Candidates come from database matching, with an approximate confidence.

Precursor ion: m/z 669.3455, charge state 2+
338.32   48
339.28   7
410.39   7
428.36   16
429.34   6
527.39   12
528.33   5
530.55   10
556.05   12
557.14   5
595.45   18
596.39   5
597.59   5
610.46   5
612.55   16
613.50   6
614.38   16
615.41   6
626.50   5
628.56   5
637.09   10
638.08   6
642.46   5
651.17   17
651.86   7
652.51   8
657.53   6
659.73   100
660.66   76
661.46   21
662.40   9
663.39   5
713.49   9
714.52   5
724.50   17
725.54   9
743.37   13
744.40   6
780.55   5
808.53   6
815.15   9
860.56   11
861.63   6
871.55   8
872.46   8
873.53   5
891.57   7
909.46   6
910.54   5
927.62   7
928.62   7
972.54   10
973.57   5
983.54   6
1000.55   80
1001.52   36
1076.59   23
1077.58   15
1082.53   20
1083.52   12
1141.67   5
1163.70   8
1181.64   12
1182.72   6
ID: RVPLEEFEYR (99%)
Chemical formula: C61H92N16O18; Monoisotopic mass: 1336.6776 Da; Explained intensity: 39%; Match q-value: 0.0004; Residues whose order the peaks leave open: P3-L4, Y9-R10
Ion assignments: 338.32 = y2, 614.38 = y4, 743.37 = y5, 872.46 = y6, 1082.53 = y8, 1181.64 = y9, 595.45 = b5, 724.50 = b6, 871.55 = b7, 1000.55 = b8, 983.54 = b8-17, 972.54 = a8, 615.41 = y4 isotope, 725.54 = b6 isotope, 744.40 = y5 isotope, 873.53 = y6 isotope, 1001.52 = b8 isotope, 1083.52 = y8 isotope, 1182.72 = y9 isotope

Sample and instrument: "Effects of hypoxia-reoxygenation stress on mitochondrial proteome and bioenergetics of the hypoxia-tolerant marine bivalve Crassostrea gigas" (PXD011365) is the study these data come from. Sampled organism(s): Magallana gigas. Experimental condition: material: gill mitochondria; extract: phosphoprotein-enriched mitochondrial proteins. Proteins were digested with trypsin. Low-resolution MS/MS; allow 0.5 m/z on fragment masses.